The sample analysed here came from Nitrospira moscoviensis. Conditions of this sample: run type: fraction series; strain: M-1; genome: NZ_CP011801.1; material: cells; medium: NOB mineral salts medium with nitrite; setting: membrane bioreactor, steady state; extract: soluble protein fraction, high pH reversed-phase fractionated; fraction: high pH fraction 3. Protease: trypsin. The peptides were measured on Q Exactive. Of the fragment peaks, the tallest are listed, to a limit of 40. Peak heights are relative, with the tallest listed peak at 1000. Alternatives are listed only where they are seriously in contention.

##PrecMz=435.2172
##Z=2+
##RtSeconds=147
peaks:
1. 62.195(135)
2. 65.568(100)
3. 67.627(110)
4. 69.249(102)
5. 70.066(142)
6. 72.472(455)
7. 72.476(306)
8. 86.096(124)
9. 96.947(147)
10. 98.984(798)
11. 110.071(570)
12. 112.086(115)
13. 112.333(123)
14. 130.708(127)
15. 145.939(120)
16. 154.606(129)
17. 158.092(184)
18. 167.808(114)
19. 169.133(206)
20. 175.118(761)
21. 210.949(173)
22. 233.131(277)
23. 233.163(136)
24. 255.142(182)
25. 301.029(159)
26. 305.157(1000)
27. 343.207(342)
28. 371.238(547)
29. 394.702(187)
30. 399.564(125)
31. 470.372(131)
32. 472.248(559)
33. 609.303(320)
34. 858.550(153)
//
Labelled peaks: 175.118 y1, 343.207 y3, 472.248 y4, 609.303 y5, 305.157 y5^2+, 158.092 y1-NH3, 255.142 y2-NH3, 233.131 a2, 70.066 immonium P, 86.096 immonium L/I, 110.071 immonium H, 112.086 immonium R-NH3
Leading candidate: M[Oxidation]LHEAPR
Conf.: very high
PTMs: oxidation on M1
Molecular formula: C36H60N12O11S
Order taken from the database: M1-L2, A5-P6